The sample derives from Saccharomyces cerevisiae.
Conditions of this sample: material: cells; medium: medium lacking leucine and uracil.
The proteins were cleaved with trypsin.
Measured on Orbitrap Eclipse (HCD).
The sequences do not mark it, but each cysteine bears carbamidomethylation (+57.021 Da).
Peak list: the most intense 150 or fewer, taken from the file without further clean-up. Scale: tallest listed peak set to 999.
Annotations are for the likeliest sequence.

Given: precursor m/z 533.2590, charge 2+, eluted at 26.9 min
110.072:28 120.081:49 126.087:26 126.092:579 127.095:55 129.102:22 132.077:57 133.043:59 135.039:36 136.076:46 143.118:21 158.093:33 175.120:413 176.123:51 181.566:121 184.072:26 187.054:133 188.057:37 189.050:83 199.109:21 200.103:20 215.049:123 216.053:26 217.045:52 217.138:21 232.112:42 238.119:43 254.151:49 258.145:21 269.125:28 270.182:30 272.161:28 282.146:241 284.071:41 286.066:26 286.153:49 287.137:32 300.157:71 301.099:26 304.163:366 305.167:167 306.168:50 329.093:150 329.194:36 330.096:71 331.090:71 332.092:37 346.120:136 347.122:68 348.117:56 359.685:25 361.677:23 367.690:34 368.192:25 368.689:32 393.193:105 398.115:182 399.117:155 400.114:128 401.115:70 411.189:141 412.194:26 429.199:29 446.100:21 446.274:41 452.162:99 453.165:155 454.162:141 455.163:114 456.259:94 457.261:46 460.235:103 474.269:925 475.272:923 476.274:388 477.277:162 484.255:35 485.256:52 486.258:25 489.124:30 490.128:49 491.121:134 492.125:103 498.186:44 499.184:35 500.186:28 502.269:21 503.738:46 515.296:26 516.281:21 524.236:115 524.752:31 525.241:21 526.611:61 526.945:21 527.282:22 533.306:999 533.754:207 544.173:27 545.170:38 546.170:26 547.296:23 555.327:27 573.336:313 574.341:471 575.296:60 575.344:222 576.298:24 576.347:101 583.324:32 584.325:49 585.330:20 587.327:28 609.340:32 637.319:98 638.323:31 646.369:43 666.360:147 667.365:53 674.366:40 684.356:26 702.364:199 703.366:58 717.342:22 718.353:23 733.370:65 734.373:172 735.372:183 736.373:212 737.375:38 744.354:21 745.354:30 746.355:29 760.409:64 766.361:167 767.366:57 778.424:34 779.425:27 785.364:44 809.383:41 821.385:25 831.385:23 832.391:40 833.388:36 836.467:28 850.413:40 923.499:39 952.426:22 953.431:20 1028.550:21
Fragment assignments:
175.120 y1 +R
393.193 y3 +AM(ox)
524.236 y4 +M
637.319 y5 +L
766.361 y6 +E
300.157 b2 +EK(ac)
429.199 b3 +E
158.093 y1-NH3
329.194 y3-CH4SO
460.235 y4-CH4SO
702.364 y6-CH4SO
282.146 b2-H2O
411.189 b3-H2O
272.161 a2
524.752 p-NH3 2+
126.092 K(ac)-NH3 immonium
143.118 K(ac) immonium
127.095 K(ac)-NH3 immonium 13C
176.123 y1 13C
412.194 b3-H2O 13C
525.241 y4 13C
638.323 y5 13C
703.366 y6-CH4SO 13C
767.366 y6 13C
Best match: EK(ac)ELMAM(ox)R, strong; else EK(ac)ELM(ox)AMR, very weak
Monoisotopic mass: 1064.4995 Da; Order not shown by the fragments: E1-K2, A6-M7